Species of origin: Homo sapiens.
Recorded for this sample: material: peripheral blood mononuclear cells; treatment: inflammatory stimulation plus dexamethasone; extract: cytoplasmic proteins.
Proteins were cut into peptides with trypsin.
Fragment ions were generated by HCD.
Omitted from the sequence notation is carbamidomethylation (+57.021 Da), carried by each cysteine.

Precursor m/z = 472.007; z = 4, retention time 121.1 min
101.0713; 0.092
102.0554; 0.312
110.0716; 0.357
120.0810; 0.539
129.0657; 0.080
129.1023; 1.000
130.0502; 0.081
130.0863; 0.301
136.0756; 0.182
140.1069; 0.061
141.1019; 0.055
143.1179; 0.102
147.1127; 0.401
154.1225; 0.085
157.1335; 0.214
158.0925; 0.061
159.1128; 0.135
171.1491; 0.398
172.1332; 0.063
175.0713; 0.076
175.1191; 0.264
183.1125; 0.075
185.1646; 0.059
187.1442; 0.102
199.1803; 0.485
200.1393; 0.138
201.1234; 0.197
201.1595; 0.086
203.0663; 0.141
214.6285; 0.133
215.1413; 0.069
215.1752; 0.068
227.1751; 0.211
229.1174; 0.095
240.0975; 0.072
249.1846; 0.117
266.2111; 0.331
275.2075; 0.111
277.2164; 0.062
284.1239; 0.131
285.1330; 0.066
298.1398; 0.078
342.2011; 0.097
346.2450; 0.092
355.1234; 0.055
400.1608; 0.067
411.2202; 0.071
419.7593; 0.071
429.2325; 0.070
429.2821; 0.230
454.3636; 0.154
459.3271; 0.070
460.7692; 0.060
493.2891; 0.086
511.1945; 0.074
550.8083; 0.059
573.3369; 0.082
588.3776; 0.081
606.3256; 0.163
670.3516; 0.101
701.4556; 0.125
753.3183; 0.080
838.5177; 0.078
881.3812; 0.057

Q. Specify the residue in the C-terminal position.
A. Lysine (K).

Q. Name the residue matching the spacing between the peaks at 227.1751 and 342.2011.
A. For a gap of 115.0260, the match is aspartate (D), with residue mass 115.0269.

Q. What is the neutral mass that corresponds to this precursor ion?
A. By the relation M = (m/z − 1.00728) × 4, M is 1883.999 Da.

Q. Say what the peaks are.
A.
147.1127  y1+ +K
275.2075  y2+ +K
346.2450  y3+ +A
459.3271  y4+ +I
588.3776  y5+ +E
701.4556  y6+ +L
838.5177  y7+ +H
419.7593  y7++
493.2891  y8++ +F
550.8083  y9++ +D
227.1751  b2+ +LL
342.2011  b3+ +D
429.2325  b4+ +S
129.1023  y1-H2O+
130.0863  y1-NH3+
606.3256  y10-NH3++
670.3516  y11-H2O++
411.2202  b4-H2O+
199.1803  a2+
400.1608  DFH internal
101.0713  imm(Q)
102.0554  imm(E)
110.0716  imm(H)
120.0810  imm(F)

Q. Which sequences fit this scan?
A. LLDSVEQDFHLEIAKK - almost certain

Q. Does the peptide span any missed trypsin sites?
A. Missed cleavage count: 1; located after K15.